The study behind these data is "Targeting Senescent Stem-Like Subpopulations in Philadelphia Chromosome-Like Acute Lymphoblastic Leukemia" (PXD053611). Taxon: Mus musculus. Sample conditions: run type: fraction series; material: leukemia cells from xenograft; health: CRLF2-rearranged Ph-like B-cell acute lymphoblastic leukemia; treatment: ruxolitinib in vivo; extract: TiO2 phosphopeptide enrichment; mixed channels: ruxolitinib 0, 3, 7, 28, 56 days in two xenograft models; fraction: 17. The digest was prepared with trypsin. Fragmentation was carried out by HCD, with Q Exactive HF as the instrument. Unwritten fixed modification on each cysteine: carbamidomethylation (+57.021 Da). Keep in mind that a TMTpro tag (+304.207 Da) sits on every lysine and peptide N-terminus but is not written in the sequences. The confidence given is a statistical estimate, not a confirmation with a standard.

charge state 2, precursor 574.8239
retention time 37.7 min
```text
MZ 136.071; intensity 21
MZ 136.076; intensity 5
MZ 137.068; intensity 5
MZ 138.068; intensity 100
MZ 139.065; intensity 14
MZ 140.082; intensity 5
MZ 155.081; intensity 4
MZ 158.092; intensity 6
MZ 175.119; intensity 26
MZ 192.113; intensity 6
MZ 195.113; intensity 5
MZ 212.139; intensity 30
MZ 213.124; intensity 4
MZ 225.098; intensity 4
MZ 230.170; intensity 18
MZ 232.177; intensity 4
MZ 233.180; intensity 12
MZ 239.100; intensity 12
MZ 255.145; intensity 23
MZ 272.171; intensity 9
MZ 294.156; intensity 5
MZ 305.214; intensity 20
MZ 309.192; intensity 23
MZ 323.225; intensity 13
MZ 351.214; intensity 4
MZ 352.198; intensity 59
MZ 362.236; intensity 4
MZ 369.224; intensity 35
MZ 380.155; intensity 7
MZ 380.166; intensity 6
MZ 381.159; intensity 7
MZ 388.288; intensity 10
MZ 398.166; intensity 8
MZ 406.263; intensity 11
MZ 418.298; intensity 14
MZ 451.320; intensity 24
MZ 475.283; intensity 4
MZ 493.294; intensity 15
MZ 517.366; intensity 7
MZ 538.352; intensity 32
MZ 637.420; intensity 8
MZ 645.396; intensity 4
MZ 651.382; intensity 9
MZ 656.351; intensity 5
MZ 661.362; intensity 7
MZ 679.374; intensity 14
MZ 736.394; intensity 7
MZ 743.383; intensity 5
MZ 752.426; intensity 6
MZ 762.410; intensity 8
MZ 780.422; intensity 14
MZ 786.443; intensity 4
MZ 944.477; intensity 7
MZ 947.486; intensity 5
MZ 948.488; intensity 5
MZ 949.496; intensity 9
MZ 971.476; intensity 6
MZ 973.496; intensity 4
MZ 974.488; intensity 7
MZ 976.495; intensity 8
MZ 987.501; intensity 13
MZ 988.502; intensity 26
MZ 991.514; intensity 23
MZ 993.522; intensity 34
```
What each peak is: [(158.092, "y_1-NH3"), (175.119, "y_1"), (255.145, "y_2-NH3"), (272.171, "y_2"), (305.214, "tag ion"), (351.214, "y_3-H2O"), (352.198, "y_3-NH3"), (369.224, "y_3"), (406.263, "b_1"), (475.283, "b_2-H2O"), (493.294, "b_2"), (651.382, "a_3"), (656.351, "y_5"), (661.362, "b_3-H2O"), (679.374, "b_3"), (743.383, "y_6"), (752.426, "a_4"), (762.410, "b_4-H2O"), (780.422, "b_4")]
Suggested sequence: TSWTPPR 99%
Mods: only the fixed ones | Molecular formula: C46[13C]7H82N12[15N]2O14 | Calculated mass: 1147.6310 Da | Cleavages seen: 6 of 6 | Protein's organism: Mus musculus | Precursor neutral mass: 1147.633 Da